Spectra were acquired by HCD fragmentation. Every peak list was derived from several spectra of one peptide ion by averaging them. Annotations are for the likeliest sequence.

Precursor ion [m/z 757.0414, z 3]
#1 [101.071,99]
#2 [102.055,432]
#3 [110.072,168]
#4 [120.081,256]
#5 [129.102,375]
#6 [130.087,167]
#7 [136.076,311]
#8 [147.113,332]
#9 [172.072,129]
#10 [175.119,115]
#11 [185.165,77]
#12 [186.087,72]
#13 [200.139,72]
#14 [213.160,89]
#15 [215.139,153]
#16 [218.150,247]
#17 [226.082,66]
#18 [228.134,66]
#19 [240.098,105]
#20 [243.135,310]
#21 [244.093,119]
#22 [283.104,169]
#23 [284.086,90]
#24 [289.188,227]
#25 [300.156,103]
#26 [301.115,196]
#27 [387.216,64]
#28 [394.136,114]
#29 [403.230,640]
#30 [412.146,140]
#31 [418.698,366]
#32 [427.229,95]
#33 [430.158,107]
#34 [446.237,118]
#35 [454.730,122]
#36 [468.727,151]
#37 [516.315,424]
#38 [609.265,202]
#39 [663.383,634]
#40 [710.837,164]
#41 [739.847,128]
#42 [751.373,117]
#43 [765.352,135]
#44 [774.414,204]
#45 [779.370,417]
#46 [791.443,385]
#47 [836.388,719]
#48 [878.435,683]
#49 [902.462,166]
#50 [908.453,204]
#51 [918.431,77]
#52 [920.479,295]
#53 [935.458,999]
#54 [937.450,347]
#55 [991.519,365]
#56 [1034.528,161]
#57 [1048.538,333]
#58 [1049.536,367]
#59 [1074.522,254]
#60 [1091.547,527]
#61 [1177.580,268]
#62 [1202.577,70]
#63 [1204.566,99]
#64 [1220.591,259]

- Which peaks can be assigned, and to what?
  147.113 (y1 +K), 218.150 (y2 +A), 289.188 (y3 +A), 403.230 (y4 +N), 516.315 (y5 +I), 663.383 (y6 +F), 791.443 (y7 +Q), 920.479 (y8 +E), 1034.528 (y9 +N), 1091.547 (y10 +G), 1220.591 (y11 +E), 609.265 (b5), 468.727 (b8++ +IDV), 1049.536 (b9 +L), 739.847 (b13++), 129.102 (y1-H2O), 130.087 (y1-NH3), 200.139 (y2-H2O), 1074.522 (y10-NH3), 1202.577 (y11-H2O), 918.431 (b8-H2O), 751.373 (parent-NH3+++), 172.072 (internal-GN), 185.165 (internal-VL-CO), 186.087 (internal-NA), 213.160 (internal-VL), 215.139 (internal-LE-CO), 226.082 (internal-NE-H2O), 228.134 (internal-NI), 243.135 (internal-LE), 244.093 (internal-NE), 283.104 (internal-EGN-H2O), 300.156 (internal-LEG), 301.115 (internal-EGN), 430.158 (internal-EGNE), 446.237 (internal-FINA), 101.071 (imm Q), 102.055 (imm E), 110.072 (imm H), 120.081 (imm F)

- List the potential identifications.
  [+58.0055]-LGEHNIDVLEGNEQFINAAK - 0.99